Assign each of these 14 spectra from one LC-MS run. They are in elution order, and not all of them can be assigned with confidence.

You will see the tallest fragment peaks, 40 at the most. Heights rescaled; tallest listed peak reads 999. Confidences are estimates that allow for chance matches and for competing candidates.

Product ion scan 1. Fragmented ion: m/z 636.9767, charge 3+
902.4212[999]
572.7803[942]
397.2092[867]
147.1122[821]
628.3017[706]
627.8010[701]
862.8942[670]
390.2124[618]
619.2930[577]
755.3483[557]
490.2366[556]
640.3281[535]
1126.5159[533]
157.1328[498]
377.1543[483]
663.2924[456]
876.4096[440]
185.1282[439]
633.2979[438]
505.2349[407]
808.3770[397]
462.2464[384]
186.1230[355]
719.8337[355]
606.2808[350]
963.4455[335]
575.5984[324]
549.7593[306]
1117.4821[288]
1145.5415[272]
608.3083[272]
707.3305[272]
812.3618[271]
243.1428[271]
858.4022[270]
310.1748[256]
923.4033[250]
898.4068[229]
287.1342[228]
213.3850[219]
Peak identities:
390.2124 y_4
505.2349 y_5
606.2808 y_6
707.3305 y_7
808.3770 y_8
923.4033 y_9
1117.4821 y_11
663.2924 y_13^2
719.8337 y_14^2
755.3483 y_15^2
862.8942 y_17^2
575.5984 y_17^3
898.4068 y_18^2
185.1282 b_2
157.1328 a_2
287.1342 internal ATN
Call: LATNALHAGHDTTTN(deam)GGTR - 98%
Modified residues: deamidation on N15; Backbone bonds with an ion: 12 of 18; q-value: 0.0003

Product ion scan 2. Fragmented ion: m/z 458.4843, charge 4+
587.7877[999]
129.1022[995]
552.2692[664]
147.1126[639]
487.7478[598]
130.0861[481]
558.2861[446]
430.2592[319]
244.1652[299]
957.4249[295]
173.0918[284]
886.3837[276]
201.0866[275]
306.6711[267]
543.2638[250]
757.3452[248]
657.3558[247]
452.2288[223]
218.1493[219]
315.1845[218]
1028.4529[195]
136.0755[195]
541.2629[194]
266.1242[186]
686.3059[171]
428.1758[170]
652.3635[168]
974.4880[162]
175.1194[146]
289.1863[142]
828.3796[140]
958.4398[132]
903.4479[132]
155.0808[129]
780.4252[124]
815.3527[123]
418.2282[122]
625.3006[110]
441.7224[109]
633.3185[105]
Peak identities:
147.1126 y_1
218.1493 y_2
289.1863 y_3
418.2282 y_4
903.4479 y_8
452.2288 y_8^2
974.4880 y_9
487.7478 y_9^2
552.2692 y_10^2
587.7877 y_11^2
558.2861 b_5
657.3558 b_6
129.1022 y_1-18
130.0861 y_1-17
543.2638 y_10-18^2
541.2629 b_5-17
173.0918 internal AE-28
201.0866 internal AE
Call: IKSDNVAEAAE(me)RDEAAK - 55% / IKSDNVAEAAERDE(me)AAK - 15% / IKSDNVAEAAERD(me)EAAK - 10% / IKSDNVAEAAER(me)DEAAK - 5%
These differ only in where the modification sits.

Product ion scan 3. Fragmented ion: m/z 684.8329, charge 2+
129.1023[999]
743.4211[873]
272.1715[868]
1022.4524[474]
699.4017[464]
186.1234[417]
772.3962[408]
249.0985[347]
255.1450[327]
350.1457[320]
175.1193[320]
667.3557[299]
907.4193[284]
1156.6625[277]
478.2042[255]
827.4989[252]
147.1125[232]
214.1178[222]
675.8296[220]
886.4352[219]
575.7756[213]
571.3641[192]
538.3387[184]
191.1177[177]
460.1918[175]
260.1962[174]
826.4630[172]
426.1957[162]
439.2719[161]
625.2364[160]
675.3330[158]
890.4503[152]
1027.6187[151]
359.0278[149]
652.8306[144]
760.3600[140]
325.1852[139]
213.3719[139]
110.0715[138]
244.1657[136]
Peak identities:
175.1193 y_1
760.3600 y_7
907.4193 y_8
1022.4524 y_9
575.7756 y_10^2
191.1177 a_2
675.8296 parent-18^2
Call: AFKDFNAEGE(me)AR - 20% / AFKDFNAE(me)GEAR - 20% / other - 60%
These differ only in where the modification sits.

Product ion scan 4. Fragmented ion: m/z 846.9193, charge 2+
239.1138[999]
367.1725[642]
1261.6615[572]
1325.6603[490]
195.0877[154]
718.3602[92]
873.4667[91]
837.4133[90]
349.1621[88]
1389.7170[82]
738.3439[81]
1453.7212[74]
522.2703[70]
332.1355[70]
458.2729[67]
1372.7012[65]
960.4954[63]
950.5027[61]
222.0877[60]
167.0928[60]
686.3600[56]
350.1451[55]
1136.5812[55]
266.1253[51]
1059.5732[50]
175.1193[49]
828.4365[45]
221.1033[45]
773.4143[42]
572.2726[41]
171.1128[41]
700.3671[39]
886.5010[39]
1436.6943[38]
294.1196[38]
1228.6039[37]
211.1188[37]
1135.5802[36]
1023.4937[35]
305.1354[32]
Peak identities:
175.1193 y_1
522.2703 y_4
738.3439 y_6
837.4133 y_7
950.5027 y_8
1228.6039 y_10
1325.6603 y_11
1453.7212 y_12
239.1138 b_2
367.1725 b_3
458.2729 y_4-64
773.4143 y_7-64
886.5010 y_8-64
1261.6615 y_11-64
1389.7170 y_12-64
1436.6943 y_12-17
718.3602 y_12-18^2
221.1033 b_2-18
349.1621 b_3-18
350.1451 b_3-17
211.1188 a_2
266.1253 internal HQ
Call: THQPFMLVTDM(ox)SLR via the M+1 peak - 99%
Modified residues: oxidation on M11; Backbone bonds with an ion: 8 of 13; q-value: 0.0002

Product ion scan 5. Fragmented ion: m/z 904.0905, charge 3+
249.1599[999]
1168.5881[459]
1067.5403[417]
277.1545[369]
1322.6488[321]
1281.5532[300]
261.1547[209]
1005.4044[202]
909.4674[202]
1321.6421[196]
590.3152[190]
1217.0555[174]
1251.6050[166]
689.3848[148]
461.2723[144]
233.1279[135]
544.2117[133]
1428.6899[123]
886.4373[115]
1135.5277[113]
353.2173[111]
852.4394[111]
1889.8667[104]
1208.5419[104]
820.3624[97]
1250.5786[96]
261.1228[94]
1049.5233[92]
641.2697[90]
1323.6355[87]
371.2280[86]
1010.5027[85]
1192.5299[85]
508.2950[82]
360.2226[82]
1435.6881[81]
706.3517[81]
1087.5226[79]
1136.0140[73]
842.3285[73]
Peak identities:
261.1547 y_2
360.2226 y_3
461.2723 y_4
590.3152 y_5
689.3848 y_6
852.4394 y_7
909.4674 y_8
1010.5027 y_9
1067.5403 y_10
1168.5881 y_11
1428.6899 y_13
1889.8667 y_17
1135.5277 y_21^2
1217.0555 y_22^2
277.1545 b_2
820.3624 b_7
1281.5532 b_11
641.2697 b_11^2
1049.5233 y_10-18
706.3517 y_13-17^2
1208.5419 y_22-17^2
249.1599 a_2
233.1279 internal PY-28
261.1228 internal PY
Call: YLYGEGHPYSNPYTGTGYVETVNK via the M+1 peak - 99%
Modified residues: none; Backbone bonds with an ion: 14 of 23; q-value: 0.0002

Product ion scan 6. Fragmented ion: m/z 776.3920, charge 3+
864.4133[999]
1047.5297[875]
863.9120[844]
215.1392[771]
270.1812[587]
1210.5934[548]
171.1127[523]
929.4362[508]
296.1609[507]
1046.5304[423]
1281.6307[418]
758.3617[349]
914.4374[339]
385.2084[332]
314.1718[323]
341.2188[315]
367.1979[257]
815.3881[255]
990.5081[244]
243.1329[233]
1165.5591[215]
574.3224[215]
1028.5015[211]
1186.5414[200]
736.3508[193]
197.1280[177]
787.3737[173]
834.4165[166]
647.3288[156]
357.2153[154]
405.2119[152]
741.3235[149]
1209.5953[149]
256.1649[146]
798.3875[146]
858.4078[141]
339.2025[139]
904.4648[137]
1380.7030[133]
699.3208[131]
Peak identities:
815.3881 y_7
929.4362 y_9
1028.5015 y_10
1165.5591 y_11
863.9120 y_16^2
914.4374 y_17^2
243.1329 b_2
314.1718 b_3
385.2084 b_4
296.1609 b_3-18
367.1979 b_4-18
215.1392 a_2
357.2153 a_4
256.1649 internal IAA
699.3208 internal PGPYFH
864.4133 y_16^2+i
Call: EIAAITPGPYFHVGGDESHVTK via the M+2 peak - 90%
Modified residues: none; Backbone bonds with an ion: 9 of 21; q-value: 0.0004

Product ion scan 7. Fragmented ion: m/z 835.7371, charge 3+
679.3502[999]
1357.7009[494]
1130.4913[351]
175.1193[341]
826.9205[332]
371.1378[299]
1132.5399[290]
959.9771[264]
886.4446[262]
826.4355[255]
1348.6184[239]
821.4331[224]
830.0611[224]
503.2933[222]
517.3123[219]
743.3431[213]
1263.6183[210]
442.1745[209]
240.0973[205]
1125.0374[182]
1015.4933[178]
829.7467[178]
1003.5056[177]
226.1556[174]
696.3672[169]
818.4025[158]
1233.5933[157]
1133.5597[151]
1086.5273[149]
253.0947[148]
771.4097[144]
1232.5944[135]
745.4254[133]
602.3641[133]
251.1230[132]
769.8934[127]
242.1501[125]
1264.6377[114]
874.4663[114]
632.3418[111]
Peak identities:
175.1193 y_1
517.3123 y_5
632.3418 y_6
745.4254 y_7
874.4663 y_8
1003.5056 y_9
1132.5399 y_10
1357.7009 y_12
679.3502 y_12^2
886.4446 y_16^2
959.9771 y_17^2
1125.0374 y_20^2
1015.4933 y_18-17^2
240.0973 b_2-17
371.1378 b_3-17
442.1745 b_4-17
1130.4913 b_10-18
743.3431 b_13-17^2
829.7467 parent-18^3
830.0611 parent-17^3
226.1556 internal PK
Call: QQMAQFGQ(deam)LDPKEEELDSIAAR - 90%
Modified residues: deamidation on Q8; Backbone bonds with an ion: 11 of 21; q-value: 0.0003

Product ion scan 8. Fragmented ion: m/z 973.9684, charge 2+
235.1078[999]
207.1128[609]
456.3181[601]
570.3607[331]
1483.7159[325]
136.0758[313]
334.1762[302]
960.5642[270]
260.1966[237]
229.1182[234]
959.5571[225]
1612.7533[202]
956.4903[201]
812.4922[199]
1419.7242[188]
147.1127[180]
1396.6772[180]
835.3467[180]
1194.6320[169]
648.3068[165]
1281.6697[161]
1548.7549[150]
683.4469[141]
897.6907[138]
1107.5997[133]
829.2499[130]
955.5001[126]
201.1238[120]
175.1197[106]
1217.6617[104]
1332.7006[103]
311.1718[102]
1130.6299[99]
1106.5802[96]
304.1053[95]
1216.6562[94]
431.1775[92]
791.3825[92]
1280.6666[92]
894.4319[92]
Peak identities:
147.1127 y_1
260.1966 y_2
456.3181 y_4
570.3607 y_5
683.4469 y_6
812.4922 y_7
959.5571 y_8
1280.6666 y_11
235.1078 b_2
334.1762 b_3
1216.6562 y_11-64
207.1128 a_2
201.1238 internal VE-28
229.1182 internal VE
311.1718 internal NPV
431.1775 internal VESD
136.0758 immonium Y
960.5642 y_8+i
1217.6617 y_11-64+i
1281.6697 y_11+i
Call: AYVESDSSM(ox)FEINPVLK via the M+2 peak - 99%
Modified residues: oxidation on M9; Backbone bonds with an ion: 10 of 16; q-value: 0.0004

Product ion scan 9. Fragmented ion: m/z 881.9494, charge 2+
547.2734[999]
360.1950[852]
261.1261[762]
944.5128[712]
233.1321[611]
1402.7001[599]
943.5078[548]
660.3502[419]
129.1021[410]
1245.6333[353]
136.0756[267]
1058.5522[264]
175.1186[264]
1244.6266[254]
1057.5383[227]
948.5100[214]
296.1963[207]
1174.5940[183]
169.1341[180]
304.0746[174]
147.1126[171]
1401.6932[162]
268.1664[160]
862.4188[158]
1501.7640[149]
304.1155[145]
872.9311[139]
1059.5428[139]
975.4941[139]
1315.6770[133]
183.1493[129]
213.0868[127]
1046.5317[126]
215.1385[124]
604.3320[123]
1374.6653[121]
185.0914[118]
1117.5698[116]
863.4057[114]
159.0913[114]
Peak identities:
147.1126 y_1
547.2734 y_5
660.3502 y_6
943.5078 y_9
1058.5522 y_10
1244.6266 y_11
1315.6770 y_12
1402.7001 y_13
1501.7640 y_14
261.1261 b_2
360.1950 b_3
129.1021 y_1-18
296.1963 b_3-64
233.1321 a_2
872.9311 parent-17^2
185.0914 internal PS
213.0868 internal N(deam)P
304.1155 internal DTS
159.0913 immonium W
944.5128 y_9+i
1245.6333 y_11+i
Call: M(ox)LVSAWN(deam)PSVLPDTSK via the M+1 peak - 65% / M(ox)LVSAWNPSVLPDTSK via the M+2 peak - 25%
A deamidated peptide is hard to tell from a heavier isotope of the unmodified one.

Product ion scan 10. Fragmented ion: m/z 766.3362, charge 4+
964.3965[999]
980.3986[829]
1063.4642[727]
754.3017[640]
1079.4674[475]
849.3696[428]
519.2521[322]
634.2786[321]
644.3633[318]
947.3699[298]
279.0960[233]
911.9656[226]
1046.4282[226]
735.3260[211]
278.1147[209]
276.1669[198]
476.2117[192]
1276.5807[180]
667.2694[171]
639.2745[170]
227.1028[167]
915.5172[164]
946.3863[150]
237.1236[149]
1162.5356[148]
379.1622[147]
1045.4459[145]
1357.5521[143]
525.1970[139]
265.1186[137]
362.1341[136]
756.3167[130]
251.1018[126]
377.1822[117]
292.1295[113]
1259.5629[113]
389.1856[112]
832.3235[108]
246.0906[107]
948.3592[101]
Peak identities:
276.1669 y_2
519.2521 y_4
634.2786 y_5
735.3260 y_6
849.3696 y_7
964.3965 y_8
1063.4642 y_9
1162.5356 y_10
1276.5807 y_11
476.2117 b_4
639.2745 b_5
754.3017 b_6
980.3986 b_8
1079.4674 b_9
1357.5521 b_11
946.3863 y_8-18
947.3699 y_8-17
1045.4459 y_9-18
1046.4282 y_9-17
227.1028 internal PE
237.1236 internal YT-28
251.1018 internal YD-28
265.1186 internal YT
278.1147 internal YN
279.0960 internal YD
292.1295 internal YQ
377.1822 internal YNV
379.1622 internal TYN
667.2694 internal PYQYD
Call: SPYQYDPEVYDYTYNVVDNTDNETR via the M+2 peak - 98%
Modified residues: none; Backbone bonds with an ion: 15 of 24; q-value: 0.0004

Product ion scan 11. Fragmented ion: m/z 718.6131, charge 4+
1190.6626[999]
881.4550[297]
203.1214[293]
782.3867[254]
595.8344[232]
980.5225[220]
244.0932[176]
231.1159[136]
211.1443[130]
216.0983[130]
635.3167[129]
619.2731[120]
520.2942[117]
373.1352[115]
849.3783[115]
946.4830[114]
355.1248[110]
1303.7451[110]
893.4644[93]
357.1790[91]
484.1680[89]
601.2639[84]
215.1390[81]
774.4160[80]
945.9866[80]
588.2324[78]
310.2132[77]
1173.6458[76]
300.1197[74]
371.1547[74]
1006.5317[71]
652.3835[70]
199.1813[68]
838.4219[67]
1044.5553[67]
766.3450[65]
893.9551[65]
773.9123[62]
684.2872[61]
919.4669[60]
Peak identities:
520.2942 y_4
635.3167 y_5
782.3867 y_6
881.4550 y_7
980.5225 y_8
1190.6626 y_10
595.8344 y_10^2
1303.7451 y_11
773.9123 y_13^2
945.9866 y_16^2
231.1159 b_2
619.2731 b_6
766.3450 b_7
1173.6458 y_10-17
893.4644 y_15-18^2
893.9551 y_15-17^2
601.2639 b_6-18
849.3783 b_8-18
203.1214 a_2
211.1443 internal LP
215.1390 internal TL
216.0983 internal SQ
244.0932 internal EN
310.2132 internal PIV
355.1248 internal ENE-18
357.1790 internal NEL
373.1352 internal ENE
774.4160 y_13^2+i
946.4830 y_16^2+i
Call: VMDTTAFTLSQENELPIVVFDMNKK via the M+1 peak - 90% / VMDTTAFTLSQEN(deam)ELPIVVFDMNKK - 5%
A deamidated peptide is hard to tell from a heavier isotope of the unmodified one.
Modified residues: none; Backbone bonds with an ion: 12 of 24; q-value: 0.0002

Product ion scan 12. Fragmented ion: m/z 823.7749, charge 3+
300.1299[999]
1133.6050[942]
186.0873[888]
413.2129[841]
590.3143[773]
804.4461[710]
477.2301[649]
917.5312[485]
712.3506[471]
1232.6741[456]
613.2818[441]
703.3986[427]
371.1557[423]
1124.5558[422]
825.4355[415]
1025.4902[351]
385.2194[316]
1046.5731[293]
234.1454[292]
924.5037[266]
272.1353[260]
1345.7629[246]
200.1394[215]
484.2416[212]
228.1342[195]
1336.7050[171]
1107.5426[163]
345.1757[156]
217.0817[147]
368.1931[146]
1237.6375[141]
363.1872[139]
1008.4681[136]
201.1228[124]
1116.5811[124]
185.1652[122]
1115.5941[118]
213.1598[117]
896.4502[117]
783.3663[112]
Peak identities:
234.1454 y_2
363.1872 y_3
477.2301 y_4
590.3143 y_5
703.3986 y_6
804.4461 y_7
917.5312 y_8
1046.5731 y_9
1133.6050 y_10
1232.6741 y_11
1345.7629 y_12
186.0873 b_2
300.1299 b_3
413.2129 b_4
783.3663 b_8
896.4502 b_9
1025.4902 b_10
1124.5558 b_11
1237.6375 b_12
1336.7050 b_13
345.1757 y_3-18
1115.5941 y_10-18
1116.5811 y_10-17
1008.4681 b_10-17
272.1353 a_3
385.2194 a_4
185.1652 internal VL-28
200.1394 internal NI-28
213.1598 internal VL
217.0817 internal SE
228.1342 internal NI
371.1557 internal PTGN(deam)
484.2416 internal PTGN(deam)I
613.2818 internal PTGN(deam)IE
Call: NANIPTGN(deam)IEVLVSELTILNESK - 90%
Modified residues: deamidation on N8; Backbone bonds with an ion: 17 of 22; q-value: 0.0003

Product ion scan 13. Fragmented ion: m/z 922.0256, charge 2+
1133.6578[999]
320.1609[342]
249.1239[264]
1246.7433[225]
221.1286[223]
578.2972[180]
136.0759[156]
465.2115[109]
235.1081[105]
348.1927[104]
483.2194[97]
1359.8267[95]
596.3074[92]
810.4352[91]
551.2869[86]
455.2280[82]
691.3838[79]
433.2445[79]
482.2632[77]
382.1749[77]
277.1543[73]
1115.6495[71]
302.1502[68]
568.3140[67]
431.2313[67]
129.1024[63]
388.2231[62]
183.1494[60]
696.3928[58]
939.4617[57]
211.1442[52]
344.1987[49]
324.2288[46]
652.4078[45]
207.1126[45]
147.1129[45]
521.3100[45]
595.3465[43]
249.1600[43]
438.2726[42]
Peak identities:
147.1129 y_1
482.2632 y_4
595.3465 y_5
696.3928 y_6
810.4352 y_7
1133.6578 y_10
1246.7433 y_11
1359.8267 y_12
249.1239 b_2
320.1609 b_3
483.2194 b_4
596.3074 b_5
129.1024 y_1-18
1115.6495 y_10-18
302.1502 b_3-18
465.2115 b_4-18
578.2972 b_5-18
691.3838 b_6-18
221.1286 a_2
455.2280 a_4
568.3140 a_5
183.1494 internal LP-28
207.1126 internal AY-28
211.1442 internal LP
235.1081 internal AY
249.1600 internal YL-28
277.1543 internal YL
324.2288 internal LLP
348.1927 internal AYL
382.1749 internal FAY
438.2726 internal PILN
652.4078 internal PILNTL
136.0759 immonium Y
Call: TFAYLLPILNTLTFSK via the M+1 peak - 99%
Modified residues: none; Backbone bonds with an ion: 10 of 15; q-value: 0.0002

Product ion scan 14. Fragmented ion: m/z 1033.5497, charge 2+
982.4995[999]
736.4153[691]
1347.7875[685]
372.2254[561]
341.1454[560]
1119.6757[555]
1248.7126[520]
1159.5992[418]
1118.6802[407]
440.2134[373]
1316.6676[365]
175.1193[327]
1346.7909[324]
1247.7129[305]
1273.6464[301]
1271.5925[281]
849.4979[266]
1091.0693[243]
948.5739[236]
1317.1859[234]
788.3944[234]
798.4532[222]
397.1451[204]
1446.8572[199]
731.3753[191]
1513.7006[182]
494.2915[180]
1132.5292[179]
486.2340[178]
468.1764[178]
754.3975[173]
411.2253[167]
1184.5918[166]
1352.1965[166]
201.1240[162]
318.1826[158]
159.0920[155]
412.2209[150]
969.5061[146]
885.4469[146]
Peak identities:
175.1193 y_1
736.4153 y_6
849.4979 y_7
948.5739 y_8
1118.6802 y_10
1247.7129 y_11
1346.7909 y_12
318.1826 internal FGI
341.1454 internal PDQ
440.2134 internal PDQV
1119.6757 y_10+i
1248.7126 y_11+i
1347.7875 y_12+i
Call: MFPDQVVEGLVIPFGIFR via the M+2 peak - 50% / MFPDQ(deam)VVEGLVIPFGIFR via the M+1 peak - 40%
A deamidated peptide is hard to tell from a heavier isotope of the unmodified one.

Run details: The sample was obtained from Maribacter sp. MAR_2009_72. Recorded for this sample: strain: MAR_2009_72 (DSM 29384); material: cells; medium: HaHa_100V with 0.3 g/L casamino acids; treatment: galactose; dose: 2 g/L; time: harvest at OD600 0.25. Enzymatic digestion was performed using trypsin. Note that the data were acquired on Q Exactive HF with HCD fragmentation.